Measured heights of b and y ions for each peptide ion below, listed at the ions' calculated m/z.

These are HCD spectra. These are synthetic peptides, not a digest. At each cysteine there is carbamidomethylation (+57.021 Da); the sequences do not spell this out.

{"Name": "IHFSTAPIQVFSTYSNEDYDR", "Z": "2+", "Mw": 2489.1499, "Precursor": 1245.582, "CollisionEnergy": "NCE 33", "peaks": [[251.150, 100, "b2+"], [398.219, 67, "b3+"], [1833.829, 53, "y15+"], [453.209, 31, "y3+"], [1396.565, 30, "y11+"], [175.119, 26, "y1+"], [657.336, 24, "b6+"], [1249.497, 19, "y10+"], [1495.634, 16, "y12+"], [1061.417, 10, "y8+"], [898.354, 10, "y7+"], [1623.692, 10, "y13+"], [1904.866, 8, "y16+"], [568.236, 7, "y4+"], [1162.465, 7, "y9+"], [485.251, 7, "b4+"], [867.472, 6, "b8+"]]}

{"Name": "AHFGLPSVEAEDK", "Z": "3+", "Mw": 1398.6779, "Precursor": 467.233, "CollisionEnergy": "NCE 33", "peaks": [[526.277, 100, "b5+"], [147.113, 94, "y1+"], [262.140, 56, "y2+"], [591.262, 56, "y5+"], [413.193, 52, "b4+"], [209.103, 49, "b2+"], [462.219, 46, "y4+"], [777.362, 32, "y7+"], [690.330, 25, "y6+"], [356.172, 21, "b3+"], [710.362, 15, "b7+"], [391.182, 15, "y3+"], [405.219, 7, "b8++"], [437.711, 6, "y8++"], [623.330, 4, "b6+"], [874.415, 3, "y8+"]]}

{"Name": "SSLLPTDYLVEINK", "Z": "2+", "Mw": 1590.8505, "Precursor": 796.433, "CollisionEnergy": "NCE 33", "peaks": [[1191.626, 100, "y10+"], [288.155, 68, "b3+"], [503.282, 29, "y4+"], [261.156, 20, "y2+"], [596.316, 18, "y10++"], [602.351, 17, "y5+"], [1094.573, 17, "y9+"], [993.525, 15, "y8+"], [175.071, 12, "b2+"], [147.113, 12, "y1+"], [878.498, 12, "y7+"], [715.435, 11, "y6+"], [374.240, 10, "y3+"], [401.239, 6, "b4+"], [1304.710, 5, "y11+"], [990.514, 2, "b9+"]]}